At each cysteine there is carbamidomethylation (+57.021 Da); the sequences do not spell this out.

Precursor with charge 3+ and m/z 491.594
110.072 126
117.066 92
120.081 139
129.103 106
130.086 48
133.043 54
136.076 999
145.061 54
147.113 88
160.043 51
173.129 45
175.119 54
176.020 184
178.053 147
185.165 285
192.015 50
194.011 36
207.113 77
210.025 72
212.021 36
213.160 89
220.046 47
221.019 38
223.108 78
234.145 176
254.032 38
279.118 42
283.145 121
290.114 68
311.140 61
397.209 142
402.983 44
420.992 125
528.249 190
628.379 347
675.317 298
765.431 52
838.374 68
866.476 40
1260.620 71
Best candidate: VIAYCTHPVLSGR
Probability: 90%
PTMs: only the fixed ones; Cleavages seen: 5 of 12; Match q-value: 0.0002; Order not fixed by the main ion series: V1-I2, A3-C5, P8-G12
Assigned peaks: 110.072 -> H immonium; 117.066 -> SG-CO internal; 133.043 -> C(cam) immonium; 136.076 -> Y immonium; 145.061 -> SG internal; 175.119 -> y1+; 185.165 -> a2+; 213.160 -> b2+; 628.379 -> y6+; 765.431 -> y7+; 866.476 -> y8+; 1260.620 -> y11+

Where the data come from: The sample was digested using trypsin. Mass spectrometer used: Orbitrap Fusion. Fragments with a clear isotope pattern were recalculated as singly charged ions.